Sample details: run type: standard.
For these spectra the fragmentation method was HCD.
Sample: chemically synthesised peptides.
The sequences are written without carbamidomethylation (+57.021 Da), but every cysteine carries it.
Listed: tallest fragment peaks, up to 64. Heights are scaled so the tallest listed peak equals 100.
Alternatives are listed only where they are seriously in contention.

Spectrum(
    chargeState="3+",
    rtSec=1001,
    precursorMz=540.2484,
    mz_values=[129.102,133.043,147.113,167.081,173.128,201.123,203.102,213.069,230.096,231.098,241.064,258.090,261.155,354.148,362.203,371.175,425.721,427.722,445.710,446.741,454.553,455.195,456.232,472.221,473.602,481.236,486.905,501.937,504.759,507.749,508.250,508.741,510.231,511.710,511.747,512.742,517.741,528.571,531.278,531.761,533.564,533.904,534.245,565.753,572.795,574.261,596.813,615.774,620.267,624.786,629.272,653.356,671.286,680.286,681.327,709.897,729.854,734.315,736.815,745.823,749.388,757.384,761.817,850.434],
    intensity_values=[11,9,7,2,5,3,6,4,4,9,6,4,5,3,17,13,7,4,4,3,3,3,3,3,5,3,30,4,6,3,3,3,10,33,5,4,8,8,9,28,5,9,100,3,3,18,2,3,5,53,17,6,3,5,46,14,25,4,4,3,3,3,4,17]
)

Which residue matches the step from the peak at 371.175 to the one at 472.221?
The gap comes to 101.046. The residue that fits is threonine (T), residue mass 101.048.

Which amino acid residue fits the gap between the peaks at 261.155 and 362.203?
Gap 101.048: threonine (T), residue mass 101.048.

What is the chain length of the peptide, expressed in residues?
Number of residues: 14.

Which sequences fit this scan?
CPLTQERPCDTGGK - near certain

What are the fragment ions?
534.245 (precursor-H2O^3+); 624.786 (y11^2+); 681.327 (y12^2+); 486.905 (y13^3+); 729.854 (y13^2+); 574.261 (y10^2+); 362.203 (y4); 629.272 (b10^2+); 371.175 (b3); 129.102 (y1-H2O); 510.231 (y9^2+); 133.043 (a1); 147.113 (y1); 261.155 (y3); 620.267 (b10-H2O^2+); 445.710 (y8^2+); 258.090 (b2); 230.096 (a2); 736.815 (b13^2+); 734.315 (y7); 671.286 (b11-NH3^2+); 454.553 (y12^3+); 565.753 (y10-NH3^2+); 615.774 (y11-H2O^2+); 472.221 (b4)